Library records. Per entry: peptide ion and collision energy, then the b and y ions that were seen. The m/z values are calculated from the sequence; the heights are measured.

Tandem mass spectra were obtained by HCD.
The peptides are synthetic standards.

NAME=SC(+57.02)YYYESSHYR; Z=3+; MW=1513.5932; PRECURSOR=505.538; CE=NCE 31
#1 '175.12','80' (y1)
#2 '238.12','20' (y3^2+)
#3 '248.07','450' (b2)
#4 '325.16','100' (y5^2+)
#5 '338.18','140' (y2)
#6 '389.68','60' (y6^2+)
#7 '411.13','60' (b3)
#8 '471.21','420' (y7^2+)
#9 '475.24','130' (y3)
#10 '552.74','440' (y8^2+)
#11 '562.27','180' (y4)
#12 '634.27','280' (y9^2+)
#13 '649.31','659' (y5)
#14 '714.29','20' (y10^2+)
#15 '778.35','689' (y6)
#16 '941.41','999' (y7)
#17 '1104.47','170' (y8)

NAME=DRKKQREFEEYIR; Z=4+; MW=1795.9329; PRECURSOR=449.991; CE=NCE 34
#1 '144.61','20' (y2^2+)
#2 '175.12','799' (y1)
#3 '226.14','110' (y3^2+)
#4 '264.67','170' (b4^2+)
#5 '271.50','30' (b6^3+)
#6 '272.14','70' (b2)
#7 '288.20','969' (y2)
#8 '314.51','100' (b7^3+)
#9 '328.70','20' (b5^2+)
#10 '363.54','270' (b8^3+)
#11 '400.23','90' (b3)
#12 '406.55','769' (b9^3+)
#13 '449.57','410' (b10^3+)
#14 '451.27','999' (y3)
#15 '466.58','30' (y10^3+)
#16 '471.27','140' (b7^2+)
#17 '503.92','30' (b11^3+)
#18 '528.33','10' (b4)
#19 '544.80','140' (b8^2+)
#20 '571.29','40' (y8^2+)
#21 '580.31','380' (y4)
#22 '609.32','400' (b9^2+)
#23 '635.31','120' (y9^2+)
#24 '673.84','320' (b10^2+)
#25 '699.36','20' (y10^2+)
#26 '709.35','40' (y5)
#27 '755.38','30' (b11^2+)

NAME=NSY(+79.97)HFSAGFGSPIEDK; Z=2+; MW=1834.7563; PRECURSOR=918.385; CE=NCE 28
#1 '147.11','480' (y1)
#2 '262.14','480' (y2)
#3 '391.18','410' (y3)
#4 '445.11','100' (b3)
#5 '582.17','330' (b4)
#6 '601.32','939' (y5)
#7 '688.35','110' (y6)
#8 '696.33','350' (y13^2+)
#9 '729.24','609' (b5)
#10 '745.37','330' (y7)
#11 '816.27','140' (b6)
#12 '817.85','519' (y14^2+)
#13 '861.36','480' (y15^2+)
#14 '887.31','260' (b7)
#15 '892.44','100' (y8)
#16 '944.33','120' (b8)
#17 '949.46','480' (y9)
#18 '1020.50','410' (y10)
#19 '1091.40','430' (b9)
#20 '1107.53','999' (y11)
#21 '1235.45','300' (b11)
#22 '1254.60','559' (y12)
#23 '1391.66','380' (y13)
#24 '1445.59','320' (b13)

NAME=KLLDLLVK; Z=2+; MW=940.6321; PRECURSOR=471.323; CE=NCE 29
#1 '147.11','438' (y1)
#2 '242.19','90' (b2)
#3 '246.18','224' (y2)
#4 '355.27','45' (b3)
#5 '359.27','90' (y3)
#6 '470.30','101' (b4)
#7 '472.35','224' (y4)
#8 '583.38','135' (b5)
#9 '587.38','168' (y5)
#10 '696.47','258' (b6)
#11 '700.46','999' (y6)
#12 '795.53','157' (b7)
#13 '813.54','932' (y7)

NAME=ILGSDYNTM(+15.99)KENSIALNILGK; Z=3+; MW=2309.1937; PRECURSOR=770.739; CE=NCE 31
#1 '147.11','160' (y1)
#2 '204.13','350' (y2)
#3 '227.18','689' (b2)
#4 '284.20','100' (b3)
#5 '317.22','380' (y3)
#6 '430.30','110' (y4)
#7 '486.26','40' (b5)
#8 '544.35','210' (y5)
#9 '657.43','180' (y6)
#10 '728.47','579' (y7)
#11 '774.43','140' (y14^2+)
#12 '831.45','140' (y15^2+)
#13 '841.55','170' (y8)
#14 '912.98','280' (y16^2+)
#15 '928.58','140' (y9)
#16 '970.49','70' (y17^2+)
#17 '997.50','60' (b18^2+)
#18 '1014.01','140' (y18^2+)
#19 '1042.52','999' (y19^2+)
#20 '1099.06','310' (y20^2+)
#21 '1171.67','160' (y11)

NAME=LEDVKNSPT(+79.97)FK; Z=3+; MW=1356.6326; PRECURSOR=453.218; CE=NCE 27
#1 '147.11','799' (y1)
#2 '243.13','999' (b2)
#3 '294.18','619' (y2)
#4 '358.16','569' (b3)
#5 '451.21','200' (y7^2+)
#6 '500.75','749' (y8^2+)
#7 '558.26','999' (y9^2+)
#8 '572.25','220' (y4)
#9 '622.78','789' (y10^2+)
#10 '659.28','180' (y5)
#11 '773.32','350' (y6)
#12 '901.42','140' (y7)

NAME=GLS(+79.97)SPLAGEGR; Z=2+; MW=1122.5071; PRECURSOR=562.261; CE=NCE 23
#1 '171.11','120' (b2)
#2 '175.12','20' (y1)
#3 '232.14','110' (y2)
#4 '338.11','120' (b3)
#5 '350.19','120' (y7^2+)
#6 '361.18','40' (y3)
#7 '418.20','390' (y4)
#8 '425.14','20' (b4)
#9 '477.21','40' (y9^2+)
#10 '489.24','230' (y5)
#11 '602.33','80' (y6)
#12 '635.28','40' (b6)
#13 '699.38','999' (y7)
#14 '706.32','20' (b7)
#15 '786.41','200' (y8)
#16 '953.41','220' (y9)

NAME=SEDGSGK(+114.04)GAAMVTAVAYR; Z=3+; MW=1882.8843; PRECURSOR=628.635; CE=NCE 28
#1 '175.12','30' (y1)
#2 '217.08','170' (b2)
#3 '332.11','60' (b3)
#4 '338.18','50' (y2)
#5 '340.69','30' (y6^2+)
#6 '389.13','20' (b4)
#7 '409.22','170' (y3)
#8 '476.16','20' (b5)
#9 '487.71','50' (b10^2+)
#10 '508.29','360' (y4)
#11 '553.23','50' (b11^2+)
#12 '579.32','400' (y5)
#13 '602.77','20' (b12^2+)
#14 '653.29','50' (b13^2+)
#15 '676.36','20' (y12^2+)
#16 '680.37','999' (y6)
#17 '748.39','30' (y14^2+)
#18 '775.32','40' (b7)
#19 '779.44','370' (y7)
#20 '834.41','110' (y16^2+)
#21 '903.38','50' (b9)
#22 '910.48','150' (y8)
#23 '974.42','210' (b10)
#24 '981.52','80' (y9)
#25 '1105.46','200' (b11)
#26 '1109.58','90' (y11)
#27 '1204.53','30' (b12)

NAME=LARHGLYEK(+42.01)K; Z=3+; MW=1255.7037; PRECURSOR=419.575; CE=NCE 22
#1 '147.11','70' (y1)
#2 '185.13','30' (b2)
#3 '239.65','180' (b4^2+)
#4 '268.16','320' (b5^2+)
#5 '305.17','170' (y4^2+)
#6 '317.22','360' (y2)
#7 '324.70','719' (b6^2+)
#8 '341.23','60' (b3)
#9 '361.71','50' (y5^2+)
#10 '390.22','90' (y6^2+)
#11 '406.23','230' (b7^2+)
#12 '446.26','230' (y3)
#13 '458.75','50' (y7^2+)
#14 '470.75','360' (b8^2+)
#15 '478.29','270' (b4)
#16 '535.31','270' (b5)
#17 '536.80','320' (y8^2+)
#18 '555.81','220' (b9^2+)
#19 '572.32','999' (y9^2+)
#20 '609.32','919' (y4)
#21 '648.39','140' (b6)
#22 '722.41','90' (y5)
#23 '779.43','110' (y6)
#24 '811.46','20' (b7)
#25 '940.50','20' (b8)

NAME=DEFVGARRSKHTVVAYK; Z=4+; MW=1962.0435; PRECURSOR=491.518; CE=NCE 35
#1 '147.11','719' (y1)
#2 '240.64','10' (y4^2+)
#3 '245.08','519' (b2)
#4 '310.18','450' (y2)
#5 '340.70','10' (y6^2+)
#6 '381.21','290' (y3)
#7 '392.15','40' (b3)
#8 '409.23','40' (y7^2+)
#9 '462.24','30' (b12^3+)
#10 '480.28','549' (y4)
#11 '491.62','160' (y13^3+)
#12 '495.26','50' (b13^3+)
#13 '516.80','20' (y9^2+)
#14 '524.64','240' (y14^3+)
#15 '528.29','60' (b14^3+)
#16 '551.97','20' (b15^3+)
#17 '573.67','999' (y15^3+)
#18 '573.80','70' (b10^2+)
#19 '579.35','110' (y5)
#20 '616.68','140' (y16^3+)
#21 '642.33','90' (b11^2+)
#22 '680.40','50' (y6)
#23 '692.86','20' (b12^2+)
#24 '742.39','30' (b13^2+)
#25 '791.93','30' (b14^2+)
#26 '827.44','60' (b15^2+)

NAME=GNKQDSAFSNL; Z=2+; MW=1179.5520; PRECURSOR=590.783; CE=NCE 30
#1 '132.10','779' (y1)
#2 '172.07','180' (b2)
#3 '246.14','999' (y2)
#4 '300.17','200' (b3)
#5 '333.18','430' (y3)
#6 '424.70','170' (b8^2+)
#7 '428.23','240' (b4)
#8 '468.21','110' (b9^2+)
#9 '480.25','220' (y4)
#10 '525.24','200' (b10^2+)
#11 '543.25','390' (b5)
#12 '562.27','90' (y10^2+)
#13 '630.28','260' (b6)
#14 '701.32','889' (b7)
#15 '848.39','490' (b8)
#16 '935.42','350' (b9)
#17 '1009.49','120' (y9)
#18 '1049.46','210' (b10)

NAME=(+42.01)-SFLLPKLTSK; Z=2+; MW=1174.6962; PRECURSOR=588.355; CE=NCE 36
#1 '147.11','60' (y1)
#2 '234.14','80' (y2)
#3 '277.12','390' (b2)
#4 '335.19','150' (y3)
#5 '337.22','90' (y6^2+)
#6 '390.20','549' (b3)
#7 '393.76','70' (y7^2+)
#8 '448.28','160' (y4)
#9 '450.30','40' (y8^2+)
#10 '503.29','30' (b4)
#11 '523.83','50' (y9^2+)
#12 '576.37','70' (y5)
#13 '673.42','999' (y6)
#14 '786.51','310' (y7)
#15 '899.59','90' (y8)

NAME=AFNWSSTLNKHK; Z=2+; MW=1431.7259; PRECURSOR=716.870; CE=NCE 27
#1 '147.11','330' (y1)
#2 '219.11','370' (b2)
#3 '284.17','260' (y2)
#4 '333.16','589' (b3)
#5 '412.27','70' (y3)
#6 '519.24','100' (b4)
#7 '526.31','110' (y4)
#8 '550.80','180' (y9^2+)
#9 '607.82','739' (y10^2+)
#10 '639.39','80' (y5)
#11 '643.82','180' (b11^2+)
#12 '681.35','310' (y11^2+)
#13 '740.44','160' (y6)
#14 '827.47','420' (y7)
#15 '914.51','999' (y8)
#16 '1100.58','400' (y9)
#17 '1214.63','130' (y10)
#18 '1286.63','100' (b11)